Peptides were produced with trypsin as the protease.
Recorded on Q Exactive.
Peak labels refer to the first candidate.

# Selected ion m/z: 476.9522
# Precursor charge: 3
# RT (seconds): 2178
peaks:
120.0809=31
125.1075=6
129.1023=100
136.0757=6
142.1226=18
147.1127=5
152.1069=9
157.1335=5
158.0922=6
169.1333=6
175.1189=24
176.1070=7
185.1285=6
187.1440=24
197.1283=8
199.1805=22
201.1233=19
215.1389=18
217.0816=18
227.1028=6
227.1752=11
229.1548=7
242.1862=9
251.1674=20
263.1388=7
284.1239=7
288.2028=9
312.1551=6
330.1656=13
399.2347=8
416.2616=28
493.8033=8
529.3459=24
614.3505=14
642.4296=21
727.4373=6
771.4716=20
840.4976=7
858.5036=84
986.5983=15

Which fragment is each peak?
y7 858.5036
y3 416.2616
y1 175.1189
y4 529.3459
a2 187.1440
internal LI-CO 199.1805
y5 642.4296
y6 771.4716
b2 215.1389
internal TD 217.0816
y8 986.5983
b3 330.1656
internal LI 227.1752
internal LK 242.1862
y2 288.2028
b2-H2O 197.1283
y8^2+ 493.8033
y3-NH3 399.2347
y7-H2O 840.4976
y1-NH3 158.0922
b3-H2O 312.1551

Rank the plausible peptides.
LTDLKSELIQLR [99%]

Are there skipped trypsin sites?
1 missed, following K5.

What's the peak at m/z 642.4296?
The signal at m/z 642.4296 is annotated y5: the last 5 residues (LIQLR), charge 1+.

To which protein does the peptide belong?
60S ribosomal protein-like protein L35 (AA0117_g150, A0A177DRK0, Alternaria alternata), residues 23 to 34.

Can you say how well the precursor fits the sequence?
0.0 ppm, based on a calculated m/z of 476.9522.